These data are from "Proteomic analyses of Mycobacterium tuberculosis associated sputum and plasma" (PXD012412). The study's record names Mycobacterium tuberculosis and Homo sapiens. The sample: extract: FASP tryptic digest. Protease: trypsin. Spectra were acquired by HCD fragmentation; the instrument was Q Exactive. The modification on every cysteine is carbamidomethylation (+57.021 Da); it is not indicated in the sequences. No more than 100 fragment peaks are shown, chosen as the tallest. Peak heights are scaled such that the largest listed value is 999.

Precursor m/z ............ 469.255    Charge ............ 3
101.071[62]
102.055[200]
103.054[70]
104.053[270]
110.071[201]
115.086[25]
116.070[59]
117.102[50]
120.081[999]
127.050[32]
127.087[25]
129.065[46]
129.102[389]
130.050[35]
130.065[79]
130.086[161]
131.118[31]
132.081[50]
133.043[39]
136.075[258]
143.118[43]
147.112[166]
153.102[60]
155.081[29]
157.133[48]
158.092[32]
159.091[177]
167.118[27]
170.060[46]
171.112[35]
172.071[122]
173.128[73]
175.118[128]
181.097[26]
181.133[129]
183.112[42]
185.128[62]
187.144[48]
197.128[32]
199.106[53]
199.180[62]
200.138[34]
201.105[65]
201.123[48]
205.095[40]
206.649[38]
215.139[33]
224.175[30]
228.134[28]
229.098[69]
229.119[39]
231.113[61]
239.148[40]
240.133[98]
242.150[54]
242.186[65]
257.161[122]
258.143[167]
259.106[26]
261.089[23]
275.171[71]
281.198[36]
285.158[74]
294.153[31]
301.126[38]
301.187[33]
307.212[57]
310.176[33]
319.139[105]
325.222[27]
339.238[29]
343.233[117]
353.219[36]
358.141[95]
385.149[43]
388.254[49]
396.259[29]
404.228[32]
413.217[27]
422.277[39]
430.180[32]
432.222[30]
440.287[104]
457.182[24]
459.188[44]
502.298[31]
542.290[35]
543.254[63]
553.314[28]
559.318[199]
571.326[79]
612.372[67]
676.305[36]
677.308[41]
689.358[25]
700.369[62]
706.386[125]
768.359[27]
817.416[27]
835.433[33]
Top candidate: KLTPMEFGNLQK
Match probability: 0.99
Chemical formula: C63H104N16O18S
Monoisotopic mass: 1404.7435 Da
Backbone bonds with an ion: 10 of 11
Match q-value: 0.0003
Protein: Mucin-5AC (MUC5AC, P98088)
Protein's organism: Homo sapiens
Precursor neutral mass: 1404.743 Da
Peptide ends: one end was not made by the enzyme
Stretches of unproven order: K1-L2
Peak assignments: 101.071 (immonium Q) | 102.055 (immonium E) | 104.053 (immonium M) | 120.081 (immonium F) | 129.102 (y1-H2O) | 130.086 (y1-NH3) | 147.112 (y1) | 224.175 (b2-H2O) | 242.186 (b2) | 257.161 (y2-H2O) | 258.143 (y2-NH3) | 275.171 (y2) | 285.158 (internal-GNL) | 319.139 (internal-FGN) | 325.222 (b3-H2O) | 343.233 (b3) | 358.141 (internal-PME) | 388.254 (y3) | 413.217 (internal-GNLQ) | 422.277 (b4-H2O) | 432.222 (internal-FGNL) | 440.287 (b4) | 459.188 (internal-TPME) | 502.298 (y4) | 542.290 (y5-NH3) | 553.314 (b5-H2O) | 559.318 (y5) | 571.326 (b5) | 689.358 (y6-NH3) | 700.369 (b6) | 706.386 (y6) | 817.416 (y7-H2O) | 835.433 (y7)